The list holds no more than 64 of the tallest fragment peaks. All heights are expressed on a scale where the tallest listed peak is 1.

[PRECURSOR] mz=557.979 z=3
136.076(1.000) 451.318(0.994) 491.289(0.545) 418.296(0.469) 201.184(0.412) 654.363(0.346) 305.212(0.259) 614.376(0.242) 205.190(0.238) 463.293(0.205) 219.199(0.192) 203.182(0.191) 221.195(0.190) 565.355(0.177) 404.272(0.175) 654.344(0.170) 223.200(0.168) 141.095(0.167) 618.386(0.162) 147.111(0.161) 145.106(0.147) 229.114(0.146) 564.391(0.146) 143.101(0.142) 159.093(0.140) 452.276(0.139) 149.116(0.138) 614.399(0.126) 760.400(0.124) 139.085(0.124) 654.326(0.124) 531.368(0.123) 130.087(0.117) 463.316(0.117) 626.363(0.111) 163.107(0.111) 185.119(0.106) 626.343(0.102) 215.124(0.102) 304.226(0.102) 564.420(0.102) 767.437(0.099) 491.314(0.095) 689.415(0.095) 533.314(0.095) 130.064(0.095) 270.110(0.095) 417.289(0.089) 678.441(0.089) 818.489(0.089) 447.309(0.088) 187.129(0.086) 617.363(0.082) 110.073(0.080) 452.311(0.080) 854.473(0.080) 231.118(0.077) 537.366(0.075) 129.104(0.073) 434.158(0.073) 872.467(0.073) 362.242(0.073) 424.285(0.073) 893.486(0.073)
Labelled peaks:
ion	m/z
imm. Y	136.076
imm. W	159.093
intact tag	305.212
y1	451.318
a1	463.293
b1	491.289
y2	614.376
a2	626.363
b2	654.363
b3	767.437
b4	854.473
b5-H2O	893.486
Call: (+304.21)-WYLSGFYK(+304.21) - confident
Modifications: an iTRAQ 8-plex tag on the N-terminus and an iTRAQ 8-plex tag on K8
Calculated mass: 1670.9282 Da
Explained intensity: 37%
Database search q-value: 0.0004
Taxon: Felis catus

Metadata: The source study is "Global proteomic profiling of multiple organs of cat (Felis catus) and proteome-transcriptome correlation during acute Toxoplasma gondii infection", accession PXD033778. In terms of species, the sample is from Felis catus. The digestion used trypsin. Acquisition was done on TripleTOF 5600.